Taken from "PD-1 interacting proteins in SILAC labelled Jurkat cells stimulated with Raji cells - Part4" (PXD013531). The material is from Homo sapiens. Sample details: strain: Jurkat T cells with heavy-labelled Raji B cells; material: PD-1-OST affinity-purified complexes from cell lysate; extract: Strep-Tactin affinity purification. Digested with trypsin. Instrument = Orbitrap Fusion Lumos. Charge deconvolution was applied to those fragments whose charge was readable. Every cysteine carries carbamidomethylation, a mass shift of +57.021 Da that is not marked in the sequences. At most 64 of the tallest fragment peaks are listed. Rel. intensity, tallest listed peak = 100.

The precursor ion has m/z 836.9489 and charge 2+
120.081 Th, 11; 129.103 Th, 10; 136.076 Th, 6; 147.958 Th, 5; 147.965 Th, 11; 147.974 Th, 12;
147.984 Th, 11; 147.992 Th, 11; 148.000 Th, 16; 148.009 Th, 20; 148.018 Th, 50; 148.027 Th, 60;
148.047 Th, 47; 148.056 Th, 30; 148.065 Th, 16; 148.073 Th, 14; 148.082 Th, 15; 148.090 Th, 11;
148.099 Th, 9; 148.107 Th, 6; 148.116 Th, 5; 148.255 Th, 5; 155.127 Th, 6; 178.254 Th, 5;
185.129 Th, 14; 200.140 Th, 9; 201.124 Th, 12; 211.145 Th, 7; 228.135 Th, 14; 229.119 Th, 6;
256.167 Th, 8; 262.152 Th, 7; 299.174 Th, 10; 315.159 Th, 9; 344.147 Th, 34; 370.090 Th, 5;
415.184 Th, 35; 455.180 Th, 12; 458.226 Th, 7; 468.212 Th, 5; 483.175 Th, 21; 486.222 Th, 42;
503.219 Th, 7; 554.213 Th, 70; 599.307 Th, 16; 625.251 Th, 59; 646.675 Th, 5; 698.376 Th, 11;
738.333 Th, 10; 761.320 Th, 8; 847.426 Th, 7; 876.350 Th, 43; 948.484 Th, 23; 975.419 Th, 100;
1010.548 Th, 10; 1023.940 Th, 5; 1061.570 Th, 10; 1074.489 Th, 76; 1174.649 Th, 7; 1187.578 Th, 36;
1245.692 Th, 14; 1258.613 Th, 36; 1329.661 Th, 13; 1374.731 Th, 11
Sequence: NLAEALLTYETLDAK(+8)
Probability: 75%
Measured neutral mass: 1671.883 Da
Annotation:
120.081 Th, 11 "none"; 129.103 Th, 10 "none"; 136.076 Th, 6 "Y immonium"; 147.958 Th, 5 "none"; 147.965 Th, 11 "none"; 147.974 Th, 12 "none";
147.984 Th, 11 "none"; 147.992 Th, 11 "none"; 148.000 Th, 16 "none"; 148.009 Th, 20 "none"; 148.018 Th, 50 "none"; 148.027 Th, 60 "none";
148.047 Th, 47 "none"; 148.056 Th, 30 "none"; 148.065 Th, 16 "none"; 148.073 Th, 14 "none"; 148.082 Th, 15 "none"; 148.090 Th, 11 "none";
148.099 Th, 9 "none"; 148.107 Th, 6 "none"; 148.116 Th, 5 "none"; 148.255 Th, 5 "none"; 155.127 Th, 6 "y1"; 178.254 Th, 5 "none";
185.129 Th, 14 "none"; 200.140 Th, 9 "a2"; 201.124 Th, 12 "none"; 211.145 Th, 7 "none"; 228.135 Th, 14 "b2"; 229.119 Th, 6 "none";
256.167 Th, 8 "none"; 262.152 Th, 7 "none"; 299.174 Th, 10 "b3"; 315.159 Th, 9 "none"; 344.147 Th, 34 "none"; 370.090 Th, 5 "none";
415.184 Th, 35 "none"; 455.180 Th, 12 "none"; 458.226 Th, 7 "none"; 468.212 Th, 5 "none"; 483.175 Th, 21 "none"; 486.222 Th, 42 "none";
503.219 Th, 7 "none"; 554.213 Th, 70 "none"; 599.307 Th, 16 "none"; 625.251 Th, 59 "none"; 646.675 Th, 5 "none"; 698.376 Th, 11 "none";
738.333 Th, 10 "none"; 761.320 Th, 8 "none"; 847.426 Th, 7 "y7"; 876.350 Th, 43 "none"; 948.484 Th, 23 "y8"; 975.419 Th, 100 "none";
1010.548 Th, 10 "none"; 1023.940 Th, 5 "none"; 1061.570 Th, 10 "y9"; 1074.489 Th, 76 "none"; 1174.649 Th, 7 "y10"; 1187.578 Th, 36 "none";
1245.692 Th, 14 "y11"; 1258.613 Th, 36 "none"; 1329.661 Th, 13 "none"; 1374.731 Th, 11 "y12"